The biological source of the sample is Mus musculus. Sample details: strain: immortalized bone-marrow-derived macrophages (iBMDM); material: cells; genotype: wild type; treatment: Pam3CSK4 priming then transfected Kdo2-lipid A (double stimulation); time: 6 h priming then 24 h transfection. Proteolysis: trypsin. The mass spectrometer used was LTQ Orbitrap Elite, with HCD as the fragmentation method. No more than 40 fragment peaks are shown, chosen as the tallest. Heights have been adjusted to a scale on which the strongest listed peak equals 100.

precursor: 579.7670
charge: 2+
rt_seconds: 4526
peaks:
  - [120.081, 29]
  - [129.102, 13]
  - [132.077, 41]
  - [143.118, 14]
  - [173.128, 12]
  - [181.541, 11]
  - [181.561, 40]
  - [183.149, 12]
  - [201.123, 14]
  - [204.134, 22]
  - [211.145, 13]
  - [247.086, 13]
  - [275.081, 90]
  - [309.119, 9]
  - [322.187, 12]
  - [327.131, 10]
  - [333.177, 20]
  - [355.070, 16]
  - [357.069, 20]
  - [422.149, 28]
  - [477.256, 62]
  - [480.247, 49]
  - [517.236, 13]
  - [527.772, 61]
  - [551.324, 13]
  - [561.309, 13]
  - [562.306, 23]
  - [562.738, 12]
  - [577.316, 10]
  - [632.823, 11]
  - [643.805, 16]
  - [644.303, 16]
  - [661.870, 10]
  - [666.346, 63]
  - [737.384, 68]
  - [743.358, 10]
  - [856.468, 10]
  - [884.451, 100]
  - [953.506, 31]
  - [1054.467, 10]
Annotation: 333.18: y2 +E[Carbamidomethyl]K | 480.25: y3 +F | 666.35: y5 +SV | 737.38: y6 +A | 884.45: y7 +F | 275.08: b2 +NC[Carbamidomethyl] | 422.15: b3 +F | 129.10: y1-H2O | 247.09: a2 | 120.08: F immonium
Leading candidate: NC[Carbamidomethyl]FASVFE[Carbamidomethyl]K - 0.45 / NC[Carbamidomethyl]FASVFEK[Carbamidomethyl] - 0.30
Measured neutral mass: 1157.519 Da